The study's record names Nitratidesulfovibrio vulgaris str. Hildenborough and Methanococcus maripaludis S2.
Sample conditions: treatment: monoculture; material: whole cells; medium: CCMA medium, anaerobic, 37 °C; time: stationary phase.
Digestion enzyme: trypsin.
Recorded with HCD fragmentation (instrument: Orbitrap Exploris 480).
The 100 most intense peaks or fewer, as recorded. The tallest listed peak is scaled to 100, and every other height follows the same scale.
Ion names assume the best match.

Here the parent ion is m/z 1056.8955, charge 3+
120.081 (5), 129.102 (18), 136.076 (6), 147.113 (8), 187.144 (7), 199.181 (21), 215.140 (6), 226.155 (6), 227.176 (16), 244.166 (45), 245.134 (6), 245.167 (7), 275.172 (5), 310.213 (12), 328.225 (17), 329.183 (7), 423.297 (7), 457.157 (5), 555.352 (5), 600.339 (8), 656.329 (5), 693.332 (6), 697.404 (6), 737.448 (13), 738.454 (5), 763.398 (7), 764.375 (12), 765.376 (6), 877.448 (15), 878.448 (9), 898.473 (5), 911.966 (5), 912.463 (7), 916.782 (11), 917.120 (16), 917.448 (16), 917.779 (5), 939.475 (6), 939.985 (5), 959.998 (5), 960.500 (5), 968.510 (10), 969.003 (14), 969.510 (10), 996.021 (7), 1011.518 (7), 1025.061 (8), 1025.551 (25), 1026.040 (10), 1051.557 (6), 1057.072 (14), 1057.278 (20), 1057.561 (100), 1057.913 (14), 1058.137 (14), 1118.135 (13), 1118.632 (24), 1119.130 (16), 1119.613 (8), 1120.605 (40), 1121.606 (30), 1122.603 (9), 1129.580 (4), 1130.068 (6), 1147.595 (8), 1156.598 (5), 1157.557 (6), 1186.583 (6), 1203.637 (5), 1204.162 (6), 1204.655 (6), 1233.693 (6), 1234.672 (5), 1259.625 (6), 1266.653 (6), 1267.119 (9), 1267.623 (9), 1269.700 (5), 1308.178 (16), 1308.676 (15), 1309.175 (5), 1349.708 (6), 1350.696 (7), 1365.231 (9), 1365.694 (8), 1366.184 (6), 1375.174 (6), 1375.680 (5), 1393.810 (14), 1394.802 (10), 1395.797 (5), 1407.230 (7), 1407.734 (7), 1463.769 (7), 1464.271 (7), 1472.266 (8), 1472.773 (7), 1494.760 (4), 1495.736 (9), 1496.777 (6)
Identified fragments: 147.113 = y1 +K | 244.166 = y2 +P | 600.339 = y6 | 763.398 = y7 +Y | 1120.605 = y10 +PFI | 1233.693 = y11 +I | 227.176 = b2 +II | 328.225 = b3 +T | 555.352 = b5 +IN | 1156.598 = b10 | 1269.700 = b11 +I | 968.510 = b16²⁺ | 1025.061 = b17²⁺ +I | 1203.637 = b20²⁺ +PFI | 129.102 = y1-H2O | 226.155 = y2-H2O | 877.448 = y15-H2O²⁺ | 310.213 = b3-H2O | 423.297 = b4-H2O | 959.998 = b16-NH3²⁺ | 199.181 = a2 | 329.183 = int(TIN) | 120.081 = imm(F) | 136.076 = imm(Y) | 245.167 = y2 iso1 | 960.500 = b16-NH3²⁺ iso1 | 969.003 = b16²⁺ iso1 | 969.510 = b16²⁺ iso2 | 1121.606 = y10 iso1 | 1122.603 = y10 iso2
Proposed peptide: IITINPHETHIKEFFDIPFIYGDAIPK (confidence 0.99)
Modifications: none; Monoisotopic mass: 3167.6696 Da; Matched intensity: 34%; Cleavages seen: 11 of 26; Protein match: Ribose-phosphate pyrophosphokinase (prsA, Q6M061); Residues: 119-145; Taxon: Methanococcus maripaludis; Order not fixed by the main ion series: I4-N5, P6-H10, K12-D16, P18-I20, G22-I25